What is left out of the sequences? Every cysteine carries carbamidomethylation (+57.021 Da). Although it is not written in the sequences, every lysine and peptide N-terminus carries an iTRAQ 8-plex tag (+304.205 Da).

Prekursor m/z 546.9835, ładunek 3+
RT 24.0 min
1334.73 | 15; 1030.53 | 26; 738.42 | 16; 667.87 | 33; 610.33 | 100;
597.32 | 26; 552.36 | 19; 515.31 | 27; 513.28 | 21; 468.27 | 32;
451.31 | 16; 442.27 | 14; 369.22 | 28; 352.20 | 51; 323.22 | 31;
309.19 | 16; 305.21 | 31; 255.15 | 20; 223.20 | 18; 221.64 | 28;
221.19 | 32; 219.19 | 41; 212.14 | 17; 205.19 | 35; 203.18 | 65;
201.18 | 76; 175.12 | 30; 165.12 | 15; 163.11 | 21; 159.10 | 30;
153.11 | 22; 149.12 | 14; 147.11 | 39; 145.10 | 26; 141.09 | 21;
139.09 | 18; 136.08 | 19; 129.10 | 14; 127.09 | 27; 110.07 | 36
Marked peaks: 136.08 (Y immonium) | 175.12 (y1) | 255.15 (y2-NH3) | 352.20 (y3-NH3) | 369.22 (y3) | 468.27 (b1) | 513.28 (y5) | 515.31 (b3^2) | 597.32 (b2) | 610.33 (y6)
Sequences that fit: {"YEKPGSPPR": "99%"}
PTMs: only the fixed ones
Formula: C60[13C]14H119N19[15N]2O20
Theoretical neutral mass: 1637.9351 Da
Precursor error: -3.9 ppm
Protein match: Fibronectin (FN1, A0A8C2PDG4)
Residues: 2067-2075
Precursor neutral mass: 1637.929 Da
Residues the ladder does not order: G5-S6

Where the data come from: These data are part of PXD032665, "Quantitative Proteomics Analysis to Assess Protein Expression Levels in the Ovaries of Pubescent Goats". Origin (species): Capra hircus. Experimental condition: strain: Anhui white goat; material: ovary; itraq mix: prepubertal and pubertal ovaries. The proteins underwent trypsin digestion. The experiment used Q Exactive HF as its mass spectrometer.